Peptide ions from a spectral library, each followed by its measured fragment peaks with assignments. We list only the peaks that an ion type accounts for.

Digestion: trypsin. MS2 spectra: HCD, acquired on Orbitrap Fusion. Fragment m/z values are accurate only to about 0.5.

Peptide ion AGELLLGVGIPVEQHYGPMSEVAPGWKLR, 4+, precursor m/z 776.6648
1091.18: 100 = y19++
727.81: 30 = y19+++
756.42: 21 = y6
136.06: 17 = Imm-Y
371.13: 16 = b4
258.07: 16 = b3
299.18: 14 = b6++
484.22: 14 = b5
1176.19: 12 = y21++
827.50: 11 = y7
129.08: 11 = b2
378.82: 11 = y6++
175.15: 8 = y1
456.26: 8 = a5
597.25: 6 = b6
1427.68: 5 = y13
926.53: 5 = y8
654.42: 5 = b7
1043.02: 5 = y18++
414.37: 4 = y7++
1428.74: 3 = y13 M+1
1142.56: 3 = y10
1256.60: 3 = y11-NH3
1590.78: 2 = y14
1147.61: 2 = y20++
1370.73: 2 = y12
1119.58: 2 = b12
Match confidence: 99%

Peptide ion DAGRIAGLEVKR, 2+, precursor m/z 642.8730
585.56: 100 = y11++
634.16: 52 = precursor-H2O++
175.07: 49 = y1
1110.62: 30 = b11
1111.62: 20 = b11 M+1
634.79: 19 = precursor-NH3++
883.42: 15 = b9
772.45: 13 = y7
402.21: 11 = y3
885.50: 9 = y8
884.42: 7 = b9 M+1
285.24: 7 = y2-H2O
982.58: 6 = b10
701.39: 6 = y6
383.19: 6 = b4-NH3
400.20: 4 = b4
886.46: 4 = y8 M+1
773.38: 4 = y7 M+1
159.04: 4 = a2
531.27: 4 = y4
549.94: 4 = y10++
303.18: 3 = y2
1081.66: 2 = y10-NH3
Match confidence: 99%

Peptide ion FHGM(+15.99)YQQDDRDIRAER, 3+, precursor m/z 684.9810
322.71: 100 = y5++
285.10: 79 = b2
679.16: 57 = precursor-H2O+++
635.98: 40 = y15+++
175.08: 37 = y1
515.71: 26 = y8++
884.75: 25 = y14++
257.10: 24 = a2
458.28: 21 = y7++
268.07: 19 = b2-NH3
1409.51: 11 = b11
512.35: 9 = b8++
342.14: 9 = b3
506.83: 9 = y8-H2O++
782.90: 8 = y12++
1410.48: 7 = b11 M+1
380.22: 7 = y6++
773.98: 6 = y12-H2O++
1023.34: 6 = b8
489.27: 6 = b4
375.24: 4 = y3
157.02: 4 = y1-H2O
759.38: 4 = y6
1138.37: 3 = b9
1024.40: 3 = b8 M+1
Match confidence: 99%

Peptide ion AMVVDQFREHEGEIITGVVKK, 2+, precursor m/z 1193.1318
1056.27: 100 = b19++
935.75: 80 = y16++
1120.23: 79 = b20++
1006.65: 67 = b18++
275.16: 66 = y2
957.16: 64 = b17++
821.84: 62 = b14++
878.06: 55 = b15++
129.15: 51 = y1-H2O
374.24: 50 = y3
373.13: 48 = a4
203.03: 45 = b2
631.33: 39 = y6
147.03: 29 = y1
1528.65: 26 = b13
357.15: 25 = y3-NH3
175.16: 24 = a2
302.23: 21 = b3
1342.46: 21 = b11
1529.75: 21 = b13 M+1
1754.77: 15 = b15
1641.80: 12 = b14
Match confidence: 99%

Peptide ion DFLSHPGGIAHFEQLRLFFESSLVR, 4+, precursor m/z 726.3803
768.51: 100 = y20+++
769.13: 52 = b14++
1152.25: 50 = y20++
886.15: 40 = y14++
235.13: 34 = a2
263.08: 24 = b2
812.60: 24 = y13++
880.84: 22 = y23+++
954.63: 19 = y15++
636.87: 16 = y15+++
698.17: 12 = y17+++
990.06: 12 = y16++
660.58: 11 = y16+++
995.41: 11 = b10
175.10: 10 = y1
1103.73: 10 = y19++
582.26: 8 = b5-H2O
566.73: 6 = b11++
572.34: 5 = a5
376.23: 5 = b3
561.34: 5 = y5
1075.18: 4 = y18++
120.22: 3 = Imm-F
463.17: 3 = b4
1097.56: 2 = y9
Match confidence: 99%